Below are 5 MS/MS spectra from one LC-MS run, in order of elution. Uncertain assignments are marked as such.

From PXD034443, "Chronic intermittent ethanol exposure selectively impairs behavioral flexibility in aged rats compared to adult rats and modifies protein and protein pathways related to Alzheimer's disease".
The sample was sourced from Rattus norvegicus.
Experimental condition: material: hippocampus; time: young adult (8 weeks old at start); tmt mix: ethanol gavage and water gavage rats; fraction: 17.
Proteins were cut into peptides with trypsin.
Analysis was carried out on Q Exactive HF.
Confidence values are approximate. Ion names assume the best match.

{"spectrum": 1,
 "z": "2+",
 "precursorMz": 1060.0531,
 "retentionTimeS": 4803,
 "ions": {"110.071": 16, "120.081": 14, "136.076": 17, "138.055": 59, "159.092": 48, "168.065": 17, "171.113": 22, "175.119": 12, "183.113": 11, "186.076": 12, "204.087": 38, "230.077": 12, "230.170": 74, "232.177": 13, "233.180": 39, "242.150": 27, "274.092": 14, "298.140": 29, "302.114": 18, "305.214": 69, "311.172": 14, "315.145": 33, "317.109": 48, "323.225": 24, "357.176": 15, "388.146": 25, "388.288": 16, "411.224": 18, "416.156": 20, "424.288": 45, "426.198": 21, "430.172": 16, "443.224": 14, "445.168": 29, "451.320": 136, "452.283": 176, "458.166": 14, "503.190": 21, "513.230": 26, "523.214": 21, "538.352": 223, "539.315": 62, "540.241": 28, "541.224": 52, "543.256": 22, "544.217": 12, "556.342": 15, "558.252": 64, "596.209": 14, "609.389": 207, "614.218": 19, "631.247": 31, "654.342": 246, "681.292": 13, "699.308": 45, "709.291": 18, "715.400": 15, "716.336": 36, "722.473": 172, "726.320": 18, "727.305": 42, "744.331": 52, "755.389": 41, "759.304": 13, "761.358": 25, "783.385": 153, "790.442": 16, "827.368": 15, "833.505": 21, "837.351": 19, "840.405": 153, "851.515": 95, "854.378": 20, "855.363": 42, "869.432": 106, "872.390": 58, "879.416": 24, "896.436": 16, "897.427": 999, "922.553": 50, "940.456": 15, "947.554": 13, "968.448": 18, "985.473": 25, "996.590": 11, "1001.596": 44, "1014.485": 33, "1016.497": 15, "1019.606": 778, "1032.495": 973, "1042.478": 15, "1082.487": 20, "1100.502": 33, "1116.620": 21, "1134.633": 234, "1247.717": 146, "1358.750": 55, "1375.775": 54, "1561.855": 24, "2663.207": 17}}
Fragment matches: 451.320 (y1 +K[+304.2071]); 538.352 (y2 +S); 609.389 (y3 +A); 722.473 (y4 +L); 851.515 (y5 +E); 922.553 (y6 +A); 1019.606 (y7 +P); 1134.633 (y8 +D); 1247.717 (y9 +L); 1375.775 (y10 +Q); 1561.855 (y11 +W); 171.113 (b2 +LG); 242.150 (b3 +A); 443.224 (b5 +SN); 558.252 (b6 +D); 744.331 (b7 +W); 872.390 (b8 +Q); 985.473 (b9 +L); 1100.502 (b10 +D); 833.505 (y5-H2O); 1001.596 (y7-H2O); 1116.620 (y8-H2O); 1358.750 (y10-NH3); 311.172 (b4-H2O); 426.198 (b5-NH3); 540.241 (b6-H2O); 541.224 (b6-NH3); 726.320 (b7-H2O); 727.305 (b7-NH3); 854.378 (b8-H2O); 855.363 (b8-NH3); 968.448 (b9-NH3); 1082.487 (b10-H2O); 716.336 (a7); 230.077 (int(ND)); 298.140 (int(PAE)); 302.114 (int(DW)); 315.145 (int(WQ)); 317.109 (int(SND)); 357.176 (int(QLD)); 388.146 (int(ASND)); 411.224 (int(PAEL)); 416.156 (int(NDW)); 430.172 (int(DWQ)); 503.190 (int(SNDW)); 543.256 (int(DWQL)); 544.217 (int(NDWQ)); 159.092 (Imm-W); 305.214 (whole tag)
Putative IDs:
1. LGASNDWQLDPAELASK[+304.2071] [0.99]
Calculated monoisotopic mass: 2118.0918 Da; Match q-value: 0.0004

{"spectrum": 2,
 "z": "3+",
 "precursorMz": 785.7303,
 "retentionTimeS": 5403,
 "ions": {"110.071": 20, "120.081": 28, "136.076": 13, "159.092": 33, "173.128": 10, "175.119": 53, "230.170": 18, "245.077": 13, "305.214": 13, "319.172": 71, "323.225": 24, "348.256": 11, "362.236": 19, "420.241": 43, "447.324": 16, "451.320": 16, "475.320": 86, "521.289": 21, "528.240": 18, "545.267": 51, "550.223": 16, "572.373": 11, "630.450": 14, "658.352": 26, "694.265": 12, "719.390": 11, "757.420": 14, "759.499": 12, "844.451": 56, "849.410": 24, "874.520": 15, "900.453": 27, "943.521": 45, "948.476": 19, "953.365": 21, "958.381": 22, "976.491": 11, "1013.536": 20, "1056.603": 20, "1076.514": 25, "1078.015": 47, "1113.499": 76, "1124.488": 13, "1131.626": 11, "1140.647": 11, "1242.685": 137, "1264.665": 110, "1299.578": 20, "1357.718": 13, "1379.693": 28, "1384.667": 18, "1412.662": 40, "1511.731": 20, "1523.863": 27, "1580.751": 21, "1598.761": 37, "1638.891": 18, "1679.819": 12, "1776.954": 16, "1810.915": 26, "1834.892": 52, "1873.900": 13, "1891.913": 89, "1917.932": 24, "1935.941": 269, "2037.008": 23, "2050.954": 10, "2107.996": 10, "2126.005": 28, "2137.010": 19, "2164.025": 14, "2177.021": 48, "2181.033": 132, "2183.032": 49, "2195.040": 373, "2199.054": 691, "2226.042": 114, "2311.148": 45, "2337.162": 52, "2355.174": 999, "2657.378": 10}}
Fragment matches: 175.119 (y1 +R); 319.172 (y3 +GS); 545.267 (y5 +PE); 658.352 (y6 +L); 757.420 (y7 +V); 844.451 (y8 +S); 943.521 (y9 +V); 1056.603 (y10 +L); 1242.685 (y11 +W); 1379.693 (y12 +D[+21.9819]); 1834.892 (y16); 1935.941 (y17 +T); 420.241 (b1 +[+304.2071]-D); 521.289 (b2 +T); 719.390 (b4 +PT); 976.491 (b6 +QE); 1113.499 (b7 +D[+21.9819]); 1299.578 (b8 +W); 1412.662 (b9 +L); 1511.731 (b10 +V); 1598.761 (b11 +S); 1810.915 (b13 +VL); 2037.008 (b15 +PE); 528.240 (y5-NH3); 1917.932 (y17-H2O); 1580.751 (b11-H2O); 1679.819 (b12-H2O); 2164.025 (b17-NH3); 1384.667 (a9); 2355.174 (precursor); 159.092 (Imm-W); 305.214 (whole tag)
Putative IDs:
1. [+304.2071]-DTPTQEDWLVSVLPEGSR with a sodium ion in place of a proton (+21.982 Da); the site is not settled [0.90]
From protein: Xaa-Pro aminopeptidase 1 (Xpnpep1, O54975); Protein positions: 99-116

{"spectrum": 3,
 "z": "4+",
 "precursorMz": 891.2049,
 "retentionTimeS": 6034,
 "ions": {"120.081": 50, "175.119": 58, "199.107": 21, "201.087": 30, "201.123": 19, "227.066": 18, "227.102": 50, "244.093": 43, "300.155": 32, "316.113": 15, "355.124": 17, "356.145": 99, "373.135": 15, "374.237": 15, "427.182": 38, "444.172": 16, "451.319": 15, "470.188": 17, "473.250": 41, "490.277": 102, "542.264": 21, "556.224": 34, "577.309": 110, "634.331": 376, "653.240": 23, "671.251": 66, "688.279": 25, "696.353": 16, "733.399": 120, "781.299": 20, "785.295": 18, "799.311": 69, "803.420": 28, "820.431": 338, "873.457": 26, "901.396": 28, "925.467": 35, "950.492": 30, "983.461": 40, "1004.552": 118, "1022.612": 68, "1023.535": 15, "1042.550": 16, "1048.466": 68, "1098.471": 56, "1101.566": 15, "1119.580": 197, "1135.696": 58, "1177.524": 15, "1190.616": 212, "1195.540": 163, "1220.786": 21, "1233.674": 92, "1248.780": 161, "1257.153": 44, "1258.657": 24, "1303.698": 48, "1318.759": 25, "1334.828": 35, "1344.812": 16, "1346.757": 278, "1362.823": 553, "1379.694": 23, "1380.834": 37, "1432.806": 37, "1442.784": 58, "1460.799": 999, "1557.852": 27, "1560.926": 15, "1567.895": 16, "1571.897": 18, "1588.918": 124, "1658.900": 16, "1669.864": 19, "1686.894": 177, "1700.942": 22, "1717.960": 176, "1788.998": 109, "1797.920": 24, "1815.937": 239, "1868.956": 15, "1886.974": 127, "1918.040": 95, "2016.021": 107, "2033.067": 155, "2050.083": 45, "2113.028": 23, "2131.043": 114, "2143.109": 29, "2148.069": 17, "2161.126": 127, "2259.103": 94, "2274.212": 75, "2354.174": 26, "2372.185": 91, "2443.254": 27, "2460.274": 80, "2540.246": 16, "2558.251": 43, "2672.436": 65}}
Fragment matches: 175.119 (y1 +R); 490.277 (y4 +PFA); 577.309 (y5 +S); 634.331 (y6 +G); 733.399 (y7 +V); 820.431 (y8 +S); 1004.552 (y10 +IA); 1119.580 (y11 +D); 1190.616 (y12 +A); 1303.698 (y13 +L); 1233.674 (b5); 1346.757 (b6 +L); 1460.799 (b7 +N); 1557.852 (b8 +P); 1686.894 (b9 +E); 1815.937 (b10 +E); 1886.974 (b11 +A); 2016.021 (b12 +E); 2131.043 (b13 +D); 2259.103 (b14 +Q); 2372.185 (b15 +L); 2558.251 (b17 +AD); 473.250 (y4-NH3); 873.457 (y9-H2O); 1101.566 (y11-H2O); 1022.612 (b4-H3PO4); 1135.696 (b5-H3PO4); 1248.780 (b6-H3PO4); 1362.823 (b7-H3PO4); 1442.784 (b7-H2O); 1588.918 (b9-H3PO4); 1669.864 (b9-NH3); 1717.960 (b10-H3PO4); 1797.920 (b10-H2O); 1788.998 (b11-H3PO4); 1868.956 (b11-H2O); 1918.040 (b12-H3PO4); 2033.067 (b13-H3PO4); 2113.028 (b13-H2O); 2161.126 (b14-H3PO4); 2274.212 (b15-H3PO4); 2354.174 (b15-H2O); 2460.274 (b17-H3PO4); 2540.246 (b17-H2O); 1318.759 (a6); 1432.806 (a7); 1658.900 (a9); 199.107 (int(PE-CO)); 201.087 (int(EA)); 227.102 (int(PE)); 244.093 (int(DQ)); 300.155 (int(LAD)); 316.113 (int(AED)); 355.124 (int(EDQ-H2O)); 356.145 (int(PEE)); 373.135 (int(EDQ)); 427.182 (int(PEEA)); 444.172 (int(AEDQ)); 470.188 (int(NPEE)); 556.224 (int(PEEAE)); 671.251 (int(PEEAED)); 120.081 (Imm-F)
Putative IDs:
1. [+304.2071]-S[+79.9663]K[+304.2071]TDLLNPEEAEDQLADIASVGSPFAR [0.55]
2. [+304.2071]-SK[+304.2071]T[+79.9663]DLLNPEEAEDQLADIASVGSPFAR [0.45]
Too few site-determining ions to place the modification firmly.
From protein: Voltage-dependent P/Q-type calcium channel subunit alpha-1A (Cacna1a, P54282); Protein positions: 431-457

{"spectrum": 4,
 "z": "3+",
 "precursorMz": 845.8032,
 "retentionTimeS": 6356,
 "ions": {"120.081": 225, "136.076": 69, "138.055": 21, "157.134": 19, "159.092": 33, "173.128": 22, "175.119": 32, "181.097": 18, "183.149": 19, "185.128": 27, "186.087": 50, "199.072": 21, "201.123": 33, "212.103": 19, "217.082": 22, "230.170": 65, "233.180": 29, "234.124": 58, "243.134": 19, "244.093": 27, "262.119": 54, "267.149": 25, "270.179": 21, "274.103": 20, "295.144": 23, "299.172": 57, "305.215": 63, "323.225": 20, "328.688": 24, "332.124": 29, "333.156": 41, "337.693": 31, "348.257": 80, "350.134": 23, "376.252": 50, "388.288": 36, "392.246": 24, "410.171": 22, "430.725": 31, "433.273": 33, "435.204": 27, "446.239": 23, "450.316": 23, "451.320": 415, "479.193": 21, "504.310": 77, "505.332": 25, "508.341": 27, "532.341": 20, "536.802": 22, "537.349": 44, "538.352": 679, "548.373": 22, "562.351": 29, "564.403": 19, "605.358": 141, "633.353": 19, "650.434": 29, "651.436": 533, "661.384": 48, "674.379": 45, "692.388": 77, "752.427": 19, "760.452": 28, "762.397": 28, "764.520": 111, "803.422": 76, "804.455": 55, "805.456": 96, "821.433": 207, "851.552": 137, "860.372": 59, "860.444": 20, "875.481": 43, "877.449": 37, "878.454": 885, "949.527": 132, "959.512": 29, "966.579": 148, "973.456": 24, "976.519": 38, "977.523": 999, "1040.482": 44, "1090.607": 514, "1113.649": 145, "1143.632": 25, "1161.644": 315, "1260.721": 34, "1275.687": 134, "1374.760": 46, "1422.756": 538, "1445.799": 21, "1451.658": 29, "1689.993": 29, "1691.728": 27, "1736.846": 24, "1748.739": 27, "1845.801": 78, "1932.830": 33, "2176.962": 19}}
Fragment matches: 451.320 (y1 +K[+304.2071]); 538.352 (y2 +S); 651.436 (y3 +L); 764.520 (y4 +L); 851.552 (y5 +S); 966.579 (y6 +N[+0.9840]); 1113.649 (y7 +F); 1260.721 (y8 +F); 1374.760 (y9 +N); 1445.799 (y10 +A); 376.252 (b1 +[+304.2071]-A); 433.273 (b2 +G); 504.310 (b3 +A); 605.358 (b4 +T); 692.388 (b5 +S); 821.433 (b6 +E); 878.454 (b7 +G); 977.523 (b8 +V); 1090.607 (b9 +L); 1161.644 (b10 +A); 1275.687 (b11 +N); 1422.756 (b12 +F); 674.379 (b5-H2O); 803.422 (b6-H2O); 860.444 (b7-H2O); 959.512 (b8-H2O); 1143.632 (b10-H2O); 348.257 (a1); 949.527 (a8); 157.134 (int(LA-CO)); 173.128 (int(SL-CO)); 185.128 (int(LA)); 186.087 (int(AN)); 199.072 (int(SE-H2O)); 201.123 (int(SL)); 217.082 (int(SE)); 234.124 (int(NF-CO)); 262.119 (int(NF)); 267.149 (int(FF-CO)); 270.179 (int(GVL)); 274.103 (int(SEG)); 295.144 (int(FF)); 299.172 (int(LAN)); 332.124 (int(FN[+0.9840]S-H2O)); 333.156 (int(ANF)); 350.134 (int(FN[+0.9840]S)); 410.171 (int(FFN[+0.9840])); 446.239 (int(LANF)); 120.081 (Imm-F); 305.215 (whole tag)
Putative IDs:
1. [+304.2071]-AGATSEGVLANFFN[+0.9840]SLLSK[+304.2071] [0.99]
Calculated monoisotopic mass: 2534.3877 Da; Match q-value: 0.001; From protein: Cytoplasmic dynein 1 light intermediate chain 1 (Dync1li1, Q9QXU8); Protein positions: 436-454

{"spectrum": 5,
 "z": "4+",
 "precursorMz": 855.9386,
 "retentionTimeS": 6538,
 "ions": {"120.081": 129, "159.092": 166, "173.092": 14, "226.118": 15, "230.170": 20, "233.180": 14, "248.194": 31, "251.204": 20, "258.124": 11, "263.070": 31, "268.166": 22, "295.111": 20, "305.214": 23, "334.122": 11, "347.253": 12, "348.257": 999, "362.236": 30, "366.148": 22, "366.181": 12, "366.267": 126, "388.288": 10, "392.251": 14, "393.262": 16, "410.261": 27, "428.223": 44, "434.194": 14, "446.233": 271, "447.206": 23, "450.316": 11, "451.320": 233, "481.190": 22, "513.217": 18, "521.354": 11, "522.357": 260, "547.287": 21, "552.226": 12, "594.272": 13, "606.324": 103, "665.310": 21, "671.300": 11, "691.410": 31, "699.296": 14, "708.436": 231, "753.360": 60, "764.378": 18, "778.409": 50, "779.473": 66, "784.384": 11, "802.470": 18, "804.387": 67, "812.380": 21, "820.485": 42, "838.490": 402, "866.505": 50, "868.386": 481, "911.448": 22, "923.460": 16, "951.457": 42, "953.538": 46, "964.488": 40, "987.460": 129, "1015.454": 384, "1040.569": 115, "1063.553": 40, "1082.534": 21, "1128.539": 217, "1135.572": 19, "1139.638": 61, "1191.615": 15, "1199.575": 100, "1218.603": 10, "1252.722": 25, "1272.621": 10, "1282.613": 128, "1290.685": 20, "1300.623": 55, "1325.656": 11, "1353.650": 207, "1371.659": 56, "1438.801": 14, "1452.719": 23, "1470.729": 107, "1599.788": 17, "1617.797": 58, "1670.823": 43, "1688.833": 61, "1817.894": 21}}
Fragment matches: 451.320 (y1 +K[+304.2071]); 522.357 (y2 +A); 708.436 (y3 +W); 779.473 (y4 +A); 866.505 (y5 +S); 953.538 (y6 +S); 1040.569 (y7 +S); 1139.638 (y8 +V); 1252.722 (y9 +L); 1438.801 (y10 +W); 362.236 (b1 +[+304.2071]-G); 753.360 (b4 +PM[+31.9898]M); 868.386 (b5 +D); 1015.454 (b6 +F); 1128.539 (b7 +L); 1199.575 (b8 +A); 1300.623 (b9 +T); 1371.659 (b10 +A); 1470.729 (b11 +V); 1617.797 (b12 +F); 1688.833 (b13 +A); 691.410 (y3-NH3); 1282.613 (b9-H2O); 1353.650 (b10-H2O); 1452.719 (b11-H2O); 1599.788 (b12-H2O); 1670.823 (b13-H2O); 1817.894 (b14-H2O); 987.460 (a6); 1272.621 (a9); 173.092 (int(AT)); 258.124 (int(AW)); 295.111 (int(FM[+15.9949])); 334.122 (int(M[+15.9949]W)); 366.148 (int(AFM[+15.9949])); 366.181 (int(FAF)); 447.206 (int(M[+15.9949]WL)); 481.190 (int(FM[+15.9949]W)); 513.217 (int(FAFM[+15.9949])); 552.226 (int(AFM[+15.9949]W)); 594.272 (int(FM[+15.9949]WL)); 120.081 (Imm-F); 159.092 (Imm-W); 305.214 (whole tag)
Putative IDs:
1. [+304.2071]-GPM[+31.9898]MDFLATAVFAFM[+15.9949]WLVSSSAWAK[+304.2071] [0.60]
2. [+304.2071]-GPMM[+31.9898]DFLATAVFAFM[+15.9949]WLVSSSAWAK[+304.2071] [0.25]
Too few site-determining ions to place the modification firmly.
From protein: Synaptophysin (Syp, P07825); Protein positions: 133-157